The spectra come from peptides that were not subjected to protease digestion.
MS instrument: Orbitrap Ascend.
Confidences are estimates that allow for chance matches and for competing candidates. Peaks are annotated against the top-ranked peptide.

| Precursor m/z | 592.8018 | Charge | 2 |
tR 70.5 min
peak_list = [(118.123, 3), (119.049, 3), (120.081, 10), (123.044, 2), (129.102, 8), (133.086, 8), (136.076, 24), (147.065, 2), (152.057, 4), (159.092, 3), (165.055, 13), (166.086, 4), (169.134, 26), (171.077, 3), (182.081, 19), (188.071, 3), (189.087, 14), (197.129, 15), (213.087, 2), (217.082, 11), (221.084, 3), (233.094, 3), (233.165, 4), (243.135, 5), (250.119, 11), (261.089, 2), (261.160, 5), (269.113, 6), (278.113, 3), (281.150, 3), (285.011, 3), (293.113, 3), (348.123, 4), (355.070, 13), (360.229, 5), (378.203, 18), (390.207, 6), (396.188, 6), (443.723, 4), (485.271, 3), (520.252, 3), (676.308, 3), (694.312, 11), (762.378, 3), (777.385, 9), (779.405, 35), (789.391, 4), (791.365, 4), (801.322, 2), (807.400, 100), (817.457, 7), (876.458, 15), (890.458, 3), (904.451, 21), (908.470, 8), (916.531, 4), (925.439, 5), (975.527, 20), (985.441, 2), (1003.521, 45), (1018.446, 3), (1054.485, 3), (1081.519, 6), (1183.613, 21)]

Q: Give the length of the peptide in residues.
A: Residues: 10.

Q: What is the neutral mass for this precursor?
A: 1183.589 Da, where the mass equals 2 times (m/z − 1.00728).

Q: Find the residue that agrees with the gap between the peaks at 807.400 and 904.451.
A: The spacing comes out at 97.051. That corresponds to proline (P), residue mass 97.053.

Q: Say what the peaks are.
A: 182.081 [y1 +Y]; 281.150 [y2 +V]; 378.203 [y3 +P]; 217.082 [b2 +SE]; 520.252 [b4 +FR]; 694.312 [b6 +SS]; 807.400 [b7 +I]; 904.451 [b8 +P]; 1003.521 [b9 +V]; 676.308 [b6-H2O]; 789.391 [b7-H2O]; 443.723 [b8-H2O²⁺]; 189.087 [a2]; 779.405 [a7]; 876.458 [a8]; 975.527 [a9]; 169.134 [int. PV-CO]; 197.129 [int. PV]; 120.081 [F immonium]; 136.076 [Y immonium]

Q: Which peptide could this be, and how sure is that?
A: SEFRSSIPVY (0.99)

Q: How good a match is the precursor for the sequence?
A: The calculated m/z comes out at 592.8009, for an error of +1.4 ppm.

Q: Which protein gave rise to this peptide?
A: Protein sel-1 homolog 3 (SEL1L3, Q68CR1), residues 119 to 128.

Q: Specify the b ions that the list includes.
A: b2, b4, b6, b7, b8 and b9.